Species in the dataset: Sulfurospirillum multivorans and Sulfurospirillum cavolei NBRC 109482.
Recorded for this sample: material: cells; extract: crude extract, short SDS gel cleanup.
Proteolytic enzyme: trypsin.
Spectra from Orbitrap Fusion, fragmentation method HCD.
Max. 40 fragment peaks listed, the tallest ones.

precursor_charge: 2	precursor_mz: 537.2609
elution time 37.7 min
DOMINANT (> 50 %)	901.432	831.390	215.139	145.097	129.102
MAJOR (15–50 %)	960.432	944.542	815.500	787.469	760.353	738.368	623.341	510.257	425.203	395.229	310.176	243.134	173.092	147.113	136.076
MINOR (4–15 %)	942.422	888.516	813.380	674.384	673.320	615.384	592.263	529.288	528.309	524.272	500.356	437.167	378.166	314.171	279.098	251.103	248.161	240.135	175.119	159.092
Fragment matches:
mz,ion
129.10,y1-H2O+
136.08,imm Y
145.10,a2+
147.11,y1+
173.09,b2+
310.18,y2+
378.17,YDV internal
425.20,y3+
524.27,y4+
623.34,y5+
738.37,y6+
901.43,y7+
Peptide candidates:
* TAYDVVDYK (secure)
Modified residues: none
Share of listed intensity explained: 40%
Bond coverage: 7 of 8
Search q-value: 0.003
Taxon: Sulfurospirillum multivorans
Observed mass: 1072.507 Da
Order not fixed by the main ion series: T1-A2
Likely interfering peptide: IEASYDFTK/2 at m/z 537.26, with b2+ 243.13, y2+ 248.16, b3+ 314.17, y3+ 395.23, y4+ 510.26, y5+ 673.32, y6+ 760.35, y7+ 831.39, y8+ 960.43